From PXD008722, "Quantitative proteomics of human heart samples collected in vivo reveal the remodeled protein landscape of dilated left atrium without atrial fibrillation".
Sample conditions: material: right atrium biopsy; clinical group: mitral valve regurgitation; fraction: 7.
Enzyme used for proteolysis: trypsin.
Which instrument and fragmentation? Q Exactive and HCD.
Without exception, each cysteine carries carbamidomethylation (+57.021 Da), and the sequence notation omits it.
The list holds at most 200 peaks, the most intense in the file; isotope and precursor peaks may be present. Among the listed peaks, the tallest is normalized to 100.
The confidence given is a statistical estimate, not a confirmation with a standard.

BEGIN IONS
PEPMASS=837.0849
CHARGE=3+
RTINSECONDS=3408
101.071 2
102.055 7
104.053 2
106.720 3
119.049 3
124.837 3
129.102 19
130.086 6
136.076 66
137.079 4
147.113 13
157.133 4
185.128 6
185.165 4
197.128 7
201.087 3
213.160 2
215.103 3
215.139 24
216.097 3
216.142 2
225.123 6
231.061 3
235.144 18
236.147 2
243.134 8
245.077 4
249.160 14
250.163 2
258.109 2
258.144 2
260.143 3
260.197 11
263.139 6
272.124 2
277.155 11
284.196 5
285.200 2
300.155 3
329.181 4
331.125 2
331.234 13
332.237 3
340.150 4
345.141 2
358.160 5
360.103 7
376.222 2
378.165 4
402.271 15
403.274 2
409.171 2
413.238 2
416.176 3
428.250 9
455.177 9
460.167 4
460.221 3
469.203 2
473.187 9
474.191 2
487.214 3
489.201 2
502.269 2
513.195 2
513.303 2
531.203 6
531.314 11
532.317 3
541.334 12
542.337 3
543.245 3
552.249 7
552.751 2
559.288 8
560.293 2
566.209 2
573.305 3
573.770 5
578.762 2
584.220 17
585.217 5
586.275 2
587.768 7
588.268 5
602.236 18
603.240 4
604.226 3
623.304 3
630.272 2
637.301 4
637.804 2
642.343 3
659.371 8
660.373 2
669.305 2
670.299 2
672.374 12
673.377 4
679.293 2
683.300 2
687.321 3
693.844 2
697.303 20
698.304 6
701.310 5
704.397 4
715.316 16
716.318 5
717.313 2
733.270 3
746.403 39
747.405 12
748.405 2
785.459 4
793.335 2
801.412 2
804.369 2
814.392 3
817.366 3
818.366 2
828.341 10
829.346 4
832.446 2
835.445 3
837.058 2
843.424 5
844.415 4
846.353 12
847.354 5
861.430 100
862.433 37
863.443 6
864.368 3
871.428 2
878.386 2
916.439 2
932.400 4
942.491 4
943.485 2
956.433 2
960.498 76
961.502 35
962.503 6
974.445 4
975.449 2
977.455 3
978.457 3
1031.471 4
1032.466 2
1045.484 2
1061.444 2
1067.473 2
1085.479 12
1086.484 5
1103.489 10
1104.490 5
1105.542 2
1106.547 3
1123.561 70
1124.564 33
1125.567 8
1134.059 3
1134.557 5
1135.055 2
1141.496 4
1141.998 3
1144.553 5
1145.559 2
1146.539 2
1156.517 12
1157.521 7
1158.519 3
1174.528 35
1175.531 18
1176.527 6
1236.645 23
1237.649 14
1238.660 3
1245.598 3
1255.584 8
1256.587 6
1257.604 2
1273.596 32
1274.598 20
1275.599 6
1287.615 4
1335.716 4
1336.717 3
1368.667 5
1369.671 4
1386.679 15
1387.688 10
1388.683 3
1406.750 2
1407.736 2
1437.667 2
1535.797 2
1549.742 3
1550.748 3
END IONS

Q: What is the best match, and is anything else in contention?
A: ELDDELMKEAVLYVDSQEAALK
Match confidence: 99%

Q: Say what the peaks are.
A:
m/z 101.071: imm. Q
m/z 102.055: a(1)
m/z 104.053: imm. M
m/z 129.102: y(1)-H2O
m/z 130.086: y(1)-NH3
m/z 136.076: imm. Y
m/z 137.079: imm. Y isotope
m/z 147.113: y(1)
m/z 157.133: internal AL-CO
m/z 185.128: internal AL
m/z 185.165: internal VL-CO
m/z 201.087: internal EA
m/z 213.160: internal VL
m/z 215.103: internal VD
m/z 215.139: a(2)
m/z 216.097: internal SQ
m/z 216.142: a(2) isotope
m/z 225.123: b(2)-H2O
m/z 231.061: internal DD
m/z 235.144: internal YV-CO
m/z 236.147: internal YV-CO isotope
m/z 243.134: b(2)
m/z 245.077: internal DE
m/z 249.160: internal LY-CO
m/z 250.163: internal LY-CO isotope
m/z 258.109: internal QE
m/z 258.144: internal KE
m/z 260.143: internal MK
m/z 260.197: y(2)
m/z 263.139: internal YV
m/z 272.124: internal EAA
m/z 277.155: internal LY
m/z 284.196: internal AVL
m/z 285.200: internal AVL isotope
m/z 300.155: internal EAV
m/z 329.181: internal KEA
m/z 331.125: internal DSQ
m/z 331.234: y(3)
m/z 332.237: y(3) isotope
m/z 340.150: b(3)-H2O
m/z 345.141: internal SQE
m/z 358.160: b(3)
m/z 360.103: internal DDE
m/z 376.222: internal VLY
m/z 378.165: internal YVD
m/z 402.271: y(4)
m/z 403.274: y(4) isotope
m/z 413.238: internal EAVL
m/z 416.176: internal SQEA
m/z 428.250: internal KEAV
m/z 455.177: b(4)-H2O
m/z 460.167: internal DSQE
m/z 460.221: internal MKEA
m/z 473.187: b(4)
m/z 474.191: b(4) isotope
m/z 489.201: internal DELM
m/z 502.269: internal ELMK
m/z 513.303: y(5)-H2O
m/z 531.314: y(5)
m/z 532.317: y(5) isotope
m/z 543.245: b(9)-H2O++
m/z 552.249: b(9)++
m/z 552.751: b(9)++ isotope
m/z 578.762: b(10)-H2O++
m/z 584.220: b(5)-H2O
m/z 587.768: b(10)++
m/z 588.268: b(10)++ isotope
m/z 637.301: b(11)++
m/z 637.804: b(11)++ isotope
m/z 642.343: y(6)-NH3
m/z 659.371: y(6)
m/z 660.373: y(6) isotope
m/z 687.321: a(6)
m/z 693.844: b(12)++
m/z 697.303: b(6)-H2O
m/z 698.304: b(6)-H2O isotope
m/z 715.316: b(6)
m/z 716.318: b(6) isotope
m/z 746.403: y(7)
m/z 747.405: y(7) isotope
m/z 748.405: y(7) 2nd isotope
m/z 828.341: b(7)-H2O
m/z 829.346: b(7)-H2O isotope
m/z 832.446: y(15)++
m/z 843.424: y(8)-H2O
m/z 846.353: b(7)
m/z 847.354: b(7) isotope
m/z 861.430: y(8)
m/z 862.433: y(8) isotope
m/z 863.443: y(8) 2nd isotope
m/z 942.491: y(9)-H2O
m/z 956.433: b(8)-H2O
m/z 960.498: y(9)
m/z 961.502: y(9) isotope
m/z 962.503: y(9) 2nd isotope
m/z 974.445: b(8)
m/z 975.449: b(8) isotope
m/z 1045.484: b(18)-H2O++
m/z 1085.479: b(9)-H2O
m/z 1086.484: b(9)-H2O isotope
m/z 1103.489: b(9)
m/z 1104.490: b(9) isotope
m/z 1105.542: y(10)-H2O
m/z 1123.561: y(10)
m/z 1124.564: y(10) isotope
m/z 1125.567: y(10) 2nd isotope
m/z 1134.059: y(20)++
m/z 1134.557: y(20)++ isotope
m/z 1135.055: y(20)++ 2nd isotope
m/z 1146.539: a(10)
m/z 1156.517: b(10)-H2O
m/z 1157.521: b(10)-H2O isotope
m/z 1158.519: b(10)-H2O 2nd isotope
m/z 1174.528: b(10)
m/z 1175.531: b(10) isotope
m/z 1176.527: b(10) 2nd isotope
m/z 1236.645: y(11)
m/z 1237.649: y(11) isotope
m/z 1238.660: y(11) 2nd isotope
m/z 1245.598: a(11)
m/z 1255.584: b(11)-H2O
m/z 1256.587: b(11)-H2O isotope
m/z 1273.596: b(11)
m/z 1274.598: b(11) isotope
m/z 1275.599: b(11) 2nd isotope
m/z 1335.716: y(12)
m/z 1336.717: y(12) isotope
m/z 1368.667: b(12)-H2O
m/z 1369.671: b(12)-H2O isotope
m/z 1386.679: b(12)
m/z 1387.688: b(12) isotope
m/z 1388.683: b(12) 2nd isotope
m/z 1406.750: y(13)
m/z 1535.797: y(14)
m/z 1549.742: b(13)
m/z 1550.748: b(13) isotope

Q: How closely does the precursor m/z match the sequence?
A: theoretical_mz=837.0841; error=+0.9 ppm.

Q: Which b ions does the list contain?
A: b2, b3, b4, b6, b7, b8, b9, b10, b11, b12 and b13.